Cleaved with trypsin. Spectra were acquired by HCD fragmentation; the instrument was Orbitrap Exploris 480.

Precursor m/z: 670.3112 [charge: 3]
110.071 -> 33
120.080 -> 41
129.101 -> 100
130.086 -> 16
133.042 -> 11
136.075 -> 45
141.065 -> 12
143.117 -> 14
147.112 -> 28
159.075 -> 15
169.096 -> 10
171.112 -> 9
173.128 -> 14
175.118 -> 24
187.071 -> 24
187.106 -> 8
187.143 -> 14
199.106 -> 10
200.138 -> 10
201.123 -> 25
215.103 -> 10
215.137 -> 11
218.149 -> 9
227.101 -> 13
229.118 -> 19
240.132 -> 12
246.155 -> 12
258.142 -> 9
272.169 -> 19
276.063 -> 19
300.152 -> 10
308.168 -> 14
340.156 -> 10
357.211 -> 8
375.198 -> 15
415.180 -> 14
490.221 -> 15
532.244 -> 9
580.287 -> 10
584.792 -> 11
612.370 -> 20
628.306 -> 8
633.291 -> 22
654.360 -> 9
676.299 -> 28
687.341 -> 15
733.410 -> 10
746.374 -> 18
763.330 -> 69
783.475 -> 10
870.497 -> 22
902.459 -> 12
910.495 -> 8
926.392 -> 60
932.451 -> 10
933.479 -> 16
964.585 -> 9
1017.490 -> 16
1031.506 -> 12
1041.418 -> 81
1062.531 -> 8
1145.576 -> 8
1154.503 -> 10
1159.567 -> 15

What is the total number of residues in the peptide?
A total of 17 residues.

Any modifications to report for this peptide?
Yes. Modification list: carbamidomethylation on C1.

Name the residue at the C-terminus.
Arginine, symbol R.

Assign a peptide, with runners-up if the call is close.
C[+57.0215]DFNVPMKDGVITNENR
Conf.: 0.99

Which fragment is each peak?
[(120.080, "imm. F"), (133.042, "a1"), (175.118, "y1"), (276.063, "b2"), (532.244, "y4"), (633.291, "y5"), (687.341, "y12^2"), (746.374, "y6"), (902.459, "y8"), (1017.490, "y9"), (1145.576, "y10")]

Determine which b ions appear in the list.
b2.

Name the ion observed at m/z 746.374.
The ion at m/z 746.374 is y6, corresponding to the last 6 residues (ITNENR), charge 1+.

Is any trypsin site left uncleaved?
The sequence shows 1: after K8.

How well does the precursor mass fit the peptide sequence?
The mass error is -1.2 ppm, as the calculated m/z is 670.3120.